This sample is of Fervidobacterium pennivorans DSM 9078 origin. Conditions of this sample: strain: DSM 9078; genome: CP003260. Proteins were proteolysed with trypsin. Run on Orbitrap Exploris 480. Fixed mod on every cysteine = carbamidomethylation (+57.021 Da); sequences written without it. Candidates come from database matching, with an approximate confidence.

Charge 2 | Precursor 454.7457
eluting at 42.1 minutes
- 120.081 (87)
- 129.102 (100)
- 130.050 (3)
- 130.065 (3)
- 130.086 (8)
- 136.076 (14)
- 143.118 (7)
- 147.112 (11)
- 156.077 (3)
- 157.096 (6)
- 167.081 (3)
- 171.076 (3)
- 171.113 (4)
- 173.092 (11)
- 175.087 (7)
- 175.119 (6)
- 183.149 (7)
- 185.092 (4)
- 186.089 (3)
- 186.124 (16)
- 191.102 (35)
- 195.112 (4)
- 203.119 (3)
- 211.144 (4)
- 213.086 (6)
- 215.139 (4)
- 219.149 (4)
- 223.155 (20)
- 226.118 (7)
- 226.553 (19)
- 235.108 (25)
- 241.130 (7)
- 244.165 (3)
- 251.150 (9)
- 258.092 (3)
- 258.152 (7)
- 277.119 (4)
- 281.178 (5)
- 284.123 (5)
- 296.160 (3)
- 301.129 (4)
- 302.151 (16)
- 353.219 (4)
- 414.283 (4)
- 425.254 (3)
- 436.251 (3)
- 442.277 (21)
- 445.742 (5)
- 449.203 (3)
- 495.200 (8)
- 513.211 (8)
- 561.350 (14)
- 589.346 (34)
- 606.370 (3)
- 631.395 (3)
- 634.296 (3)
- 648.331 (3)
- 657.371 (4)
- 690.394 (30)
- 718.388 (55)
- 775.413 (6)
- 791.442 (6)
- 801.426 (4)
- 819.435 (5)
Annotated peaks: y2+ at 191.102; b4+ at 442.277; b5+ at 589.346; b6+ at 718.388; b7+ at 819.435; y2-H2O+ at 173.092; y4-H2O+ at 449.203; b2-NH3+ at 241.130; b4-NH3+ at 425.254; b7-H2O+ at 801.426; a4+ at 414.283; a5+ at 561.350; a6+ at 690.394; a7+ at 791.442; precursor-H2O++ at 445.742; immonium F at 120.081
Sequences that fit:
1) TRLAFETA: secure
Formula: C40H65N11O13; Theoretical neutral mass: 907.4763 Da; Explained intensity: 44%; Backbone bonds with an ion: 4 of 7; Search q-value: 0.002; Protein: Ornithine carbamoyltransferase (argF, H9UC34); Protein positions: 60-67; Species: Fervidobacterium pennivorans; Order not fixed by the main ion series: T1-A4